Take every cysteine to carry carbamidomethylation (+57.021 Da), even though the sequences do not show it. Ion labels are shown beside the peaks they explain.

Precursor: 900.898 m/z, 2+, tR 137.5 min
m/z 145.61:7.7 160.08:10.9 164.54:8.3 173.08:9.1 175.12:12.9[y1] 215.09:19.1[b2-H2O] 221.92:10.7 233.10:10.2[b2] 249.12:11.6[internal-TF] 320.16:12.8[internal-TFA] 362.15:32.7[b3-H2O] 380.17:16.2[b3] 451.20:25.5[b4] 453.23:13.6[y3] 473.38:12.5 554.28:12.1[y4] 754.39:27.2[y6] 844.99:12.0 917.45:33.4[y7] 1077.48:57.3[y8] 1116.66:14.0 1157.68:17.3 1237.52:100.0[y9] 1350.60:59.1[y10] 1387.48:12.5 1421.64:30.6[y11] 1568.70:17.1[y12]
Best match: MTFALCCYSLTFMR
Confidence in the match: very high
Modified residues: only the fixed ones
Molecular formula: C79H121N19O21S4
Calculated mass: 1799.7867 Da
Explained intensity: 81%
Observed mass: 1799.781 Da

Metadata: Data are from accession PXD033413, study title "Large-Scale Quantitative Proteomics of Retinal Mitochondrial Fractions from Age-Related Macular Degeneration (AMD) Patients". Species of origin: Homo sapiens. Sample conditions: material: retinal pigment epithelium, organelle-enriched fraction; clinical group: early AMD (Minnesota Grading System stage 2). Digestion was done with trypsin. Instrument | Orbitrap Fusion Lumos.